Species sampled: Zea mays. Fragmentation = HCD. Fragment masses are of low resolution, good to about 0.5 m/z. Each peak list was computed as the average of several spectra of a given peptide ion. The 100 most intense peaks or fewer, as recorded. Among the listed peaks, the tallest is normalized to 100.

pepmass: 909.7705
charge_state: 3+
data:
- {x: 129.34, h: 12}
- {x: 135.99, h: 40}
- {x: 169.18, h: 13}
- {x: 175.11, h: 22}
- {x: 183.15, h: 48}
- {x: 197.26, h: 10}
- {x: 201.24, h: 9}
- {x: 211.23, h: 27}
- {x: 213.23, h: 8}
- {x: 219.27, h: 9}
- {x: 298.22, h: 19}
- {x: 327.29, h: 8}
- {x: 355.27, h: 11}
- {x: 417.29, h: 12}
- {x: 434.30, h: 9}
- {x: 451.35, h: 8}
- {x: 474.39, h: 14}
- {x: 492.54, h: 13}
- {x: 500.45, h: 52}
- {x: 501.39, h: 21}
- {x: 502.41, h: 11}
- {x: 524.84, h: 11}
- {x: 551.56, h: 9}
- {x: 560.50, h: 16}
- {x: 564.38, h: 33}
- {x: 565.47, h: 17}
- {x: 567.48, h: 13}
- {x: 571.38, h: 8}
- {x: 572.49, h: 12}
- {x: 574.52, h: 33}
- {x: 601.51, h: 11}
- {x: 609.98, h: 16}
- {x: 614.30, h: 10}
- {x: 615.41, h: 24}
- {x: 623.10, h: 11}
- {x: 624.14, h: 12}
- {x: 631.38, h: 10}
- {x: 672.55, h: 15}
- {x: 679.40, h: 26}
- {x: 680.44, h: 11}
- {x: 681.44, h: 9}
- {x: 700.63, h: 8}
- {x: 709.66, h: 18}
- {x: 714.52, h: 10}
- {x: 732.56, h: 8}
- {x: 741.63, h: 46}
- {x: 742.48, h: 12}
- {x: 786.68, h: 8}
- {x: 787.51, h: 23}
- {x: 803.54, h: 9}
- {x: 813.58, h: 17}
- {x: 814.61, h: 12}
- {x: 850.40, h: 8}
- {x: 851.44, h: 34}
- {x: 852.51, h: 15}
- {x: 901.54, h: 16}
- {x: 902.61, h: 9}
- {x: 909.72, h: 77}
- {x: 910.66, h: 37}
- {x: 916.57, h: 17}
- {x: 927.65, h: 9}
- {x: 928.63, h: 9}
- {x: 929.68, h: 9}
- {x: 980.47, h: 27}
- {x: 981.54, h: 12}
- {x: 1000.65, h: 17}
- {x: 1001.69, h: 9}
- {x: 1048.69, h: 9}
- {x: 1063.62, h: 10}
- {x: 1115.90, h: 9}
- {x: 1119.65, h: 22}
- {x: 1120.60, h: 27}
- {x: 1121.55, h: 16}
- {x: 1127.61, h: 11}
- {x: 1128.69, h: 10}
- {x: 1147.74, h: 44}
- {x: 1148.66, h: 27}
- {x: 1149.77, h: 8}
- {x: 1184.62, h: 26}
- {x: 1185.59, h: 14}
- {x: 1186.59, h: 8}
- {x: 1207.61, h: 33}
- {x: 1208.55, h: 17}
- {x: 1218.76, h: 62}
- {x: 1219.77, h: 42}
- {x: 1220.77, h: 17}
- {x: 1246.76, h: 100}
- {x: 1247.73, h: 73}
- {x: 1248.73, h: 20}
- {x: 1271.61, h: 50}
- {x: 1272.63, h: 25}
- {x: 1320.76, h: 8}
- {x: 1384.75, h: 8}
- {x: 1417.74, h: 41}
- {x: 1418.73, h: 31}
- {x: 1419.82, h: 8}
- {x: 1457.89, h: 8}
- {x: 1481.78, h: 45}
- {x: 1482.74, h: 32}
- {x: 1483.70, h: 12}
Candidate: VGYNPDK[Acetyl]IAFVPISGFEGDN[Deamidated]M[Oxidation]IER, 0.55; else [Acetyl]-VGYNPDKIAFVPISGFEGDN[Deamidated]M[Oxidation]IER, 0.45
The fragments leave the site open.
Fragment annotation, taking the likeliest candidate: 135.99 immonium Y | 175.11 y(1)+ | 417.29 y(3)+ | 434.30 b(4)+ | 564.38 y(4)+ | 574.52 b(10)++ | 624.14 b(11)++ | 672.55 b(12)++ | 679.40 y(5)+ | 680.44 y(5)+ 13C | 741.63 y(13)++ | 851.44 y(7)+ | 852.51 y(7)+ 13C | 901.54 a(8)+ | 929.68 b(8)+ | 980.47 y(8)+ | 981.54 y(8)+ 13C | 1000.65 b(9)+ | 1001.69 b(9)+ 13C | 1119.65 a(10)+ | 1127.61 y(9)+ | 1128.69 y(9)+ 13C | 1147.74 y(20)++ or b(10)+ | 1184.62 y(10)+ | 1185.59 y(10)+ 13C | 1218.76 a(11)+ | 1246.76 b(11)+ | 1247.73 b(11)+ 13C | 1271.61 y(11)+ | 1272.63 y(11)+ 13C | 1384.75 y(12)+ | 1481.78 y(13)+ | 1482.74 y(13)+ 13C